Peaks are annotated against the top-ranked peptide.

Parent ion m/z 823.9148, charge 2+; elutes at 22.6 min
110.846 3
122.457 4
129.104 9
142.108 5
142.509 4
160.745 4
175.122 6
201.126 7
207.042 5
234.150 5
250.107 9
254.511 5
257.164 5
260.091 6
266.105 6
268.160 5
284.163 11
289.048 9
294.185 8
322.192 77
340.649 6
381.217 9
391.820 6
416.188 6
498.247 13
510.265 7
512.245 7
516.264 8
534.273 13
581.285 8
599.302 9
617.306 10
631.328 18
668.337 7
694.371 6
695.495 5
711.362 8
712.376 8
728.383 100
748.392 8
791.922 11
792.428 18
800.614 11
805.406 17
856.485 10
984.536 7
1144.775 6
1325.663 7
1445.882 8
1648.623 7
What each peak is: y1 = 175.122 | y2 = 322.192 | y4 = 534.273 | y5 = 631.328 | y6 = 728.383 | y7 = 856.485 | y8 = 984.536 | b2 = 201.126 | b12 = 1325.663 | y4-H2O = 516.264 | y6-NH3 = 711.362 | b3-H2O = 284.163 | p-CH4SO^2 = 791.922 | internal-QK = 257.164 | p-CH4SO^2 M+1 = 792.428
Hits:
#1 VTTVDM[Oxidation]QKPPPDFR [high]
Modified residues: oxidation on M6 | Elemental formula: C72H115N19O23S | Calculated monoisotopic mass: 1645.8134 Da | Precursor error: +1.0 ppm | Explained intensity: 55% | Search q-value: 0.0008 | Neutral mass: 1645.815 Da | Residues the ladder does not order: V1-T2, T3-M6, P11-D12

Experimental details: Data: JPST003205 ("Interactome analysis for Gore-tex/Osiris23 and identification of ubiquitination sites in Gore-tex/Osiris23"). The sample material stems from Drosophila melanogaster. Conditions of this sample: strain: Schneider 2 (S2) cells; material: cultured cells; medium: Sf-900II serum-free medium. Digest: trypsin.